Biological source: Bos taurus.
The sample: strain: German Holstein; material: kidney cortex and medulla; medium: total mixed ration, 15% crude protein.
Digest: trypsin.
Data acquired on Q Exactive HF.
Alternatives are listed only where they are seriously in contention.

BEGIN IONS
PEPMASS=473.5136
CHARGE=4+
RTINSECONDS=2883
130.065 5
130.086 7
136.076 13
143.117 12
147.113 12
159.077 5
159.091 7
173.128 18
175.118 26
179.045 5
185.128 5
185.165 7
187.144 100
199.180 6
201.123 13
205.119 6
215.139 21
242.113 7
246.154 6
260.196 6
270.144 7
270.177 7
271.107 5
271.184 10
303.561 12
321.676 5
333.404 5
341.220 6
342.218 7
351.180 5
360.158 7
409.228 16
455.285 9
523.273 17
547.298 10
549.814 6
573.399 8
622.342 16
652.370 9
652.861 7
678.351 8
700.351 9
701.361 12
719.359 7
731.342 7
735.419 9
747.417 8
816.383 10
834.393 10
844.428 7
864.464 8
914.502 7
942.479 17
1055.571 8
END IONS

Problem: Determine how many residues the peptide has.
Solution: Its length is 17 residues.

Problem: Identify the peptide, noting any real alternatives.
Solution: TLGNGRPFAIELVNPHR (prob. 99%)

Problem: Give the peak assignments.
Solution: y1 (175.118), y3 (409.228), y3(2+) (205.119), y4 (523.273), y5 (622.342), y6 (735.419), y7 (864.464), b2 (215.139), b9 (914.502), a2 (187.144), internal IELV (455.285)

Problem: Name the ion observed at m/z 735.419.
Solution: The ion y6 gives the peak at m/z 735.419; it corresponds to the last 6 residues (LVNPHR), charge 1+.